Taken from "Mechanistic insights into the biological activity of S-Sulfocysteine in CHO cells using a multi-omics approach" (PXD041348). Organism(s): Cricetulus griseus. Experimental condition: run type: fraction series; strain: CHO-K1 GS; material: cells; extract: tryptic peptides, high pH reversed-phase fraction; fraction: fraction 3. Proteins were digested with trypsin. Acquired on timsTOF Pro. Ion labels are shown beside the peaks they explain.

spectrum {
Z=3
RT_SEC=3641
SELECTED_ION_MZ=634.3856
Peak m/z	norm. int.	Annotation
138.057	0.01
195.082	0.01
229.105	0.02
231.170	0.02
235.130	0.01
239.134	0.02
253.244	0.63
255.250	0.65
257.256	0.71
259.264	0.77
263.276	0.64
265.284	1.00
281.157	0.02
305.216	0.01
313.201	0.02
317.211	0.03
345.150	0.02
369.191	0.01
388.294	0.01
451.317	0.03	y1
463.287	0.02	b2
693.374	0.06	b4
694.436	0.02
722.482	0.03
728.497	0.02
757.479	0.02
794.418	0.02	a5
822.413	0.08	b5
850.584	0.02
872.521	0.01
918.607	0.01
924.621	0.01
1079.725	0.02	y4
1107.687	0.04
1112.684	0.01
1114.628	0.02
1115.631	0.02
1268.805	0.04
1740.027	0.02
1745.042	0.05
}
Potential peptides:
1. [+304.2071]-GTTEEPVK[+304.2071]K[+304.2071] - 0.90
Modifications: a TMTpro tag on the N-terminus, a TMTpro tag on K8 and a TMTpro tag on K9
Chemical formula: C66[13C]21H148N14[15N]6O25
Precursor error: -5.3 ppm
Precursor neutral mass: 1900.135 Da
Residues the ladder does not order: G1-T2, T3-E4, P6-K8